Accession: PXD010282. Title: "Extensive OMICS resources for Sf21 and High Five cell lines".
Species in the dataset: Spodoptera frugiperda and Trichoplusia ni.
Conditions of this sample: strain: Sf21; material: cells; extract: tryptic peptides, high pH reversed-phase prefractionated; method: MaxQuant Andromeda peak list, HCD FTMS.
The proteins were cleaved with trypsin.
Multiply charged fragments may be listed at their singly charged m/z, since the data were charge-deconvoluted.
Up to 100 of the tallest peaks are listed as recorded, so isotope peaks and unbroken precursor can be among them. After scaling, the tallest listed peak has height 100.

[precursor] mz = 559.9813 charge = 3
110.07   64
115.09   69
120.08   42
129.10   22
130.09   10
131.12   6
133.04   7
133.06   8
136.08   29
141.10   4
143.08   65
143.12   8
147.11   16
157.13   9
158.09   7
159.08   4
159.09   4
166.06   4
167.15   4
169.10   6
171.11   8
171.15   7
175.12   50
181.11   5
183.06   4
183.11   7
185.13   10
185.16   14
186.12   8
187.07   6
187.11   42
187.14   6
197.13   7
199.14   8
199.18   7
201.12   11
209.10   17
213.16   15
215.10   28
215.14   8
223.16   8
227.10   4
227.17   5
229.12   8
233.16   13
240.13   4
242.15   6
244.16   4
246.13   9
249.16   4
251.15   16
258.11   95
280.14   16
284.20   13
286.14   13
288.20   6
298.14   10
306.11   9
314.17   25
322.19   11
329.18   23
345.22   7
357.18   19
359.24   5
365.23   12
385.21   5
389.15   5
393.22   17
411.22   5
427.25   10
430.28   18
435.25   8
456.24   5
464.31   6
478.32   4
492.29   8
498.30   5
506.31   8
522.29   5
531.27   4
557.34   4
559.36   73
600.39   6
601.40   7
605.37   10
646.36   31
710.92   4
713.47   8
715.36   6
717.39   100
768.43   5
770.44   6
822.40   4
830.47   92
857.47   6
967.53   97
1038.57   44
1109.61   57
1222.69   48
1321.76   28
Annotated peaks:
mz,ion
175.12,y1+
288.20,y2+
359.24,y3+
430.28,y4+
646.36,y6+
717.39,y7+
830.47,y8+
967.53,y9+
1038.57,y10+
1109.61,y11+
1222.69,y12+
1321.76,y13+
710.92,y14++
768.43,y15++
143.08,b2+
258.11,b3+
357.18,b4+
456.24,b5+
158.09,y1-NH3+
115.09,a2+
329.18,a4+
157.13,int. LA-CO
159.08,int. AS
171.15,int. VV-CO
181.11,int. AH-CO
185.13,int. LA
185.16,int. VL-CO
187.07,int. AD
187.11,int. DV-CO
199.14,int. VV
209.10,int. AH
213.16,int. VL
215.10,int. DV
223.16,int. HL-CO
251.15,int. HL
280.14,int. AAH
284.20,int. VLA
286.14,int. ADV
314.17,int. DVV
322.19,int. AHL
385.21,int. ADVV
393.22,int. LAAH
427.25,int. DVVL
110.07,H immonium
Peptide call: AADVVLAAHLASEAALR (confident)
Modifications: none | Intensity explained: 70% | Bonds covered: 14 of 16 | From protein: Proliferation-associated protein 2G4 (LOC118268095, A0A2H1WJA6) | Location: 135-151 | Protein's organism: Spodoptera frugiperda | Observed mass: 1676.922 Da